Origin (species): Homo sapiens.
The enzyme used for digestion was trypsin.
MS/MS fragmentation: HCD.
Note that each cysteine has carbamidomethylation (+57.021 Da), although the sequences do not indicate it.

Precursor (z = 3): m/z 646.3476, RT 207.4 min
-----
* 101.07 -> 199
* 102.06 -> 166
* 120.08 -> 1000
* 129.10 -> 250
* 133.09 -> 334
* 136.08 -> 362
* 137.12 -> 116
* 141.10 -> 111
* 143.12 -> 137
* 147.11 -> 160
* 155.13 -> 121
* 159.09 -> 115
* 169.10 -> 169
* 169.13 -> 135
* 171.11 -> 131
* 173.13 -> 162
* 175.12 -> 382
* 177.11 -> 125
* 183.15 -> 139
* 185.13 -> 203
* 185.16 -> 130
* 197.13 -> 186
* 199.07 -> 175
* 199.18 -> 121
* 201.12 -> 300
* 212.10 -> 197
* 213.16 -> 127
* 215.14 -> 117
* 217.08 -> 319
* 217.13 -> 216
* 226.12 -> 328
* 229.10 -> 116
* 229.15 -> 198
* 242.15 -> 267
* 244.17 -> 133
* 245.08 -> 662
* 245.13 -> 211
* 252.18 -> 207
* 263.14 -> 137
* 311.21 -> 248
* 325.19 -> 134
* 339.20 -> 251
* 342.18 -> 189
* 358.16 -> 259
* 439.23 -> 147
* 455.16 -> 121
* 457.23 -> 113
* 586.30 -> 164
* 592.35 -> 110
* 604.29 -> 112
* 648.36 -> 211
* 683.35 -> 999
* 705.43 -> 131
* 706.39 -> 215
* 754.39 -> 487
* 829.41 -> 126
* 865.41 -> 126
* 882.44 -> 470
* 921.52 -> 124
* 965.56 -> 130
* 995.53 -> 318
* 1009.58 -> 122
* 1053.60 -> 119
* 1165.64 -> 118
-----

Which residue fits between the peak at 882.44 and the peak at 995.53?
The observed gap, 113.09, agrees with the residue mass of leucine or isoleucine (L/I), 113.08.

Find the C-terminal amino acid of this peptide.
Arginine, symbol R.

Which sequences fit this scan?
N[+0.9840]EIVFPAGILQAPFYTR [0.99]

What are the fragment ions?
120.08 immonium F | 683.35 y5 | 245.08 b2 | 754.39 y6 | 882.44 y7 | 175.12 y1 | 136.08 immonium Y | 226.12 PAG internal | 217.08 a2 | 995.53 y8 | 242.15 LQ internal | 358.16 b3 | 339.20 PAGI internal | 217.13 FP-CO internal | 245.13 FP internal | 101.07 immonium Q | 342.18 y5(2+) | 169.10 PA internal | 102.06 immonium E | 586.30 y4 | 439.23 y3 | 143.12 GI-CO internal | 171.11 GI internal | 185.16 IV-CO internal | 213.16 IV internal | 865.41 y7-NH3 | 829.41 b8 | 1165.64 y10 | 457.23 b4 | 604.29 b5 | 141.10 PA-CO internal

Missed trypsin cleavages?
Count: 0.